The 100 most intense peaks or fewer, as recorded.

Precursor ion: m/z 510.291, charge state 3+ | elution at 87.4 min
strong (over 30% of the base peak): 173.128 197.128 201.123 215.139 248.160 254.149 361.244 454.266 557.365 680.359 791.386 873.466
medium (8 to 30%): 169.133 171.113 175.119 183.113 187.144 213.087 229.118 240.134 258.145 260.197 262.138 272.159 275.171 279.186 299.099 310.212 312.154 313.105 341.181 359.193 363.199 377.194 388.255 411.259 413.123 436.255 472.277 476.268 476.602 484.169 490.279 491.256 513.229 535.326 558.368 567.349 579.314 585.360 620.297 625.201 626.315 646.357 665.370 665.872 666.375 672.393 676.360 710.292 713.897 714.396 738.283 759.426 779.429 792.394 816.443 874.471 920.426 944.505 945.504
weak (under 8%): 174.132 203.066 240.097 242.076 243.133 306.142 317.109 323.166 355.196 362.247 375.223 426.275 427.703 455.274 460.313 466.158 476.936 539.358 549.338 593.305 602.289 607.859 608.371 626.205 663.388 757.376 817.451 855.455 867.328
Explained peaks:
m/z 248.160: y_2 +TK
m/z 361.244: y_3 +I
m/z 460.313: y_4 +V
m/z 557.365: y_5 +P
m/z 279.186: y_5(2+)
m/z 672.393: y_6 +D
m/z 759.426: y_7 +S
m/z 816.443: y_8 +G
m/z 873.466: y_9 +G
m/z 944.505: y_10 +A
m/z 201.123: b_2 +TV
m/z 258.145: b_3 +G
m/z 359.193: b_4 +T
m/z 472.277: b_5 +L
m/z 585.360: b_6 +L
m/z 539.358: y_5-H2O
m/z 855.455: y_9-H2O
m/z 183.113: b_2-H2O
m/z 240.134: b_3-H2O
m/z 341.181: b_4-H2O
m/z 454.266: b_5-H2O
m/z 567.349: b_6-H2O
m/z 173.128: a_2
m/z 254.149: internal GTL-H2O
m/z 272.159: internal GTL
m/z 310.212: internal PVI
m/z 312.154: internal DPV
m/z 317.109: internal GGSD
m/z 411.259: internal PVIT
m/z 174.132: a_2+i
m/z 362.247: y_3+i
m/z 455.274: b_5-H2O+i
m/z 558.368: y_5+i
m/z 817.451: y_8+i
m/z 874.471: y_9+i
m/z 945.504: y_10+i
Best candidate: TVGTLLAGGSDPVITK
P(correct): 99%
Other possibilities: nothing close
Modifications: none
Formula: C67H117N17O23
Calculated mass: 1527.8508 Da
Explained intensity: 47%
Backbone bonds with an ion: 13 of 15
From protein: Thiamine pyrimidine synthase (SPO1788, Q5LSI0)
Protein positions: 333-348
Species: Ruegeria pomeroyi
Measured neutral mass: 1527.851 Da
Stretches of unproven order: T1-V2, T15-K16

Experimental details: Species in the dataset: Alteromonas macleodii and Ruegeria pomeroyi DSS-3. Recorded for this sample: strain: DSS-3; material: cells; medium: acetate. Protein digestion was performed with trypsin. Spectra from Orbitrap Fusion.